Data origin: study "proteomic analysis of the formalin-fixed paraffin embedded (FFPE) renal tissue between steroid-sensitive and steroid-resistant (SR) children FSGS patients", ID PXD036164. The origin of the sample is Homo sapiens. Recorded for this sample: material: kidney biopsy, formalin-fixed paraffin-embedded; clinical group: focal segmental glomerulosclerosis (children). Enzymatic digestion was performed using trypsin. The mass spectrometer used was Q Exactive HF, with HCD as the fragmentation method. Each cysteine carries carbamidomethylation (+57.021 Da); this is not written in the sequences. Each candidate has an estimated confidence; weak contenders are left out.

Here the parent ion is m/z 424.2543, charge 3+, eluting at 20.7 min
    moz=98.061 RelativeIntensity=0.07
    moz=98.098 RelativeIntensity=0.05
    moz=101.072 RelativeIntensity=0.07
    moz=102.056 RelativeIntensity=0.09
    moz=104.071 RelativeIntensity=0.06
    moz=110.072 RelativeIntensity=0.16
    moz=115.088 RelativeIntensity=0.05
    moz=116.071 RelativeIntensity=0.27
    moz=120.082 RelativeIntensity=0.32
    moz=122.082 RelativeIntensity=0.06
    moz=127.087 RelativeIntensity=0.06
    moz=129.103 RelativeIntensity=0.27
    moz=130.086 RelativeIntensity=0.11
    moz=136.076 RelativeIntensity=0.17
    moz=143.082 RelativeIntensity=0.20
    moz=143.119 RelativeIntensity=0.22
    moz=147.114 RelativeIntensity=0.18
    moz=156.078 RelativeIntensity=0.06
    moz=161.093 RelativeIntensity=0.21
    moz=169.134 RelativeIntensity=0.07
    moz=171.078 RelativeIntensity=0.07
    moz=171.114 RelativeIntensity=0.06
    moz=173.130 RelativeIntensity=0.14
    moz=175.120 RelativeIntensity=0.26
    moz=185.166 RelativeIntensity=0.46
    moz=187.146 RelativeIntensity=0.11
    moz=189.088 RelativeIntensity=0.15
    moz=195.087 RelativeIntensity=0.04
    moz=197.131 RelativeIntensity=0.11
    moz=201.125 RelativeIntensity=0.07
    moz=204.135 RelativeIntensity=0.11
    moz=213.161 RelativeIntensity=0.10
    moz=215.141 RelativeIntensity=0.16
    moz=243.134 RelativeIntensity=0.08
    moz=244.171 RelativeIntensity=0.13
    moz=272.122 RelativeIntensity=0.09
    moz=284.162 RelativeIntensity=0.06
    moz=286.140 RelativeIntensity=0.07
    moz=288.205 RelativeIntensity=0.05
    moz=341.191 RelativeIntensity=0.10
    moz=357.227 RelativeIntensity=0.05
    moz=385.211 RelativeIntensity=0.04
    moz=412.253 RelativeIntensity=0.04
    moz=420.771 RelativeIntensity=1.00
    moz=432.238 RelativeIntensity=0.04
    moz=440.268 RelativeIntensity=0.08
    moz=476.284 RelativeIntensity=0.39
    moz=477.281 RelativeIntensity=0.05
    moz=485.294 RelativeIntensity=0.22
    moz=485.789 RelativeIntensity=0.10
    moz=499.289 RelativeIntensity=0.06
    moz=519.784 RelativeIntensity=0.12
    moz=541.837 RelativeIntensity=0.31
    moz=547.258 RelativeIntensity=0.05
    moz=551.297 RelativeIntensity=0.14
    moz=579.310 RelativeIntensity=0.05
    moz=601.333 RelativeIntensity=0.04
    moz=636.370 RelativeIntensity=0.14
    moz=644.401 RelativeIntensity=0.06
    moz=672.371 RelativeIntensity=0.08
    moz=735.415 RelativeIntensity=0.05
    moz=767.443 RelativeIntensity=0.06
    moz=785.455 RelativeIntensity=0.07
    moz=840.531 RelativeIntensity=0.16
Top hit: STLEPVEK[Dimethyl]ALR
Reliability: 0.80
Could also be: n/a
Neutral mass: 1269.741 Da
Peak assignments:
102.06: Imm-E
161.09: a2
171.08: b2-H2O
175.12: y1
189.09: b2
284.16: b3-H2O
288.21: y2
412.25: y7-NH3++
420.77: y7++
476.28: y8-H2O++
485.29: y8++
541.84: y9++
840.53: y7